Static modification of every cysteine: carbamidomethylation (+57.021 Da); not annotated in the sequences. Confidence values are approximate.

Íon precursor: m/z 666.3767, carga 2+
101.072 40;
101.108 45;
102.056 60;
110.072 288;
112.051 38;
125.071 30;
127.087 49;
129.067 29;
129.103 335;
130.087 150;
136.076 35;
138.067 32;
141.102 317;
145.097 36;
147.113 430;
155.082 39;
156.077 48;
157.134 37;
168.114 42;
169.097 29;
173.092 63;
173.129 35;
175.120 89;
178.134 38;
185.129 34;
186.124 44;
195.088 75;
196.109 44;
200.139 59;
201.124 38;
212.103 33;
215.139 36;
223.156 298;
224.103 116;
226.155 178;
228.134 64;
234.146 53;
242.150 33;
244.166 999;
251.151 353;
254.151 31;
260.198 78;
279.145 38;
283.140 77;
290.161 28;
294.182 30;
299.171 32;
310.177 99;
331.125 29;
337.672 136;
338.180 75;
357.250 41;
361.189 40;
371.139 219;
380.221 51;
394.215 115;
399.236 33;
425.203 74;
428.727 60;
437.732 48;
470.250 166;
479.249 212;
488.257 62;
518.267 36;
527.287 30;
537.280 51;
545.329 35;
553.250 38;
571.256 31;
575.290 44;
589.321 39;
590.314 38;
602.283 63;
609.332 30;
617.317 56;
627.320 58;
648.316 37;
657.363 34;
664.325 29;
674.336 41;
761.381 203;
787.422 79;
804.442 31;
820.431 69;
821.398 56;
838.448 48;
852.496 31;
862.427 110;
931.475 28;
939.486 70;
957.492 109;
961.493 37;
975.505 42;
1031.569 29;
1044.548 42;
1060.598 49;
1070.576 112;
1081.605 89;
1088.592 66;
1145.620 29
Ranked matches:
1. HLTQHGISTIPK [99%]
Formula: C59H98N18O17 | Mass error: +2.3 ppm | Matched intensity: 55% | Protein: NADP-dependent oxidoreductase domain-containing protein (exc-15, Q22352) | Species: Caenorhabditis elegans | Stretches of unproven order: H1-L2, T3-Q4
Assigned peaks: 101.07 = Q immonium, 101.11 = K immonium, 110.07 = H immonium, 129.10 = y1-H2O, 130.09 = y1-NH3, 147.11 = y1, 173.13 = int. IS-CO, 195.09 = int. HG, 201.12 = int. IS, 215.14 = int. LT, 223.16 = a2, 226.16 = y2-H2O, 244.17 = y2, 251.15 = b2, 337.67 = b6++, 357.25 = y3, 394.22 = b7++, 428.73 = b8-H2O++, 437.73 = b8++, 479.25 = b9-H2O++, 488.26 = b9++, 545.33 = y5, 589.32 = a5, 617.32 = b5, 674.34 = b6, 787.42 = b7, 852.50 = y8, 957.49 = b9-H2O, 975.51 = b9, 1060.60 = a10, 1070.58 = b10-H2O, 1081.61 = y10, 1088.59 = b10

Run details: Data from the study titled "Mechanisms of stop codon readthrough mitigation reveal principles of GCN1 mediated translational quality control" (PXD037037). Organisms in this study: Caenorhabditis elegans and Homo sapiens. The proteins underwent trypsin digestion. Tandem mass spectra were obtained on Q Exactive HF by means of HCD fragmentation.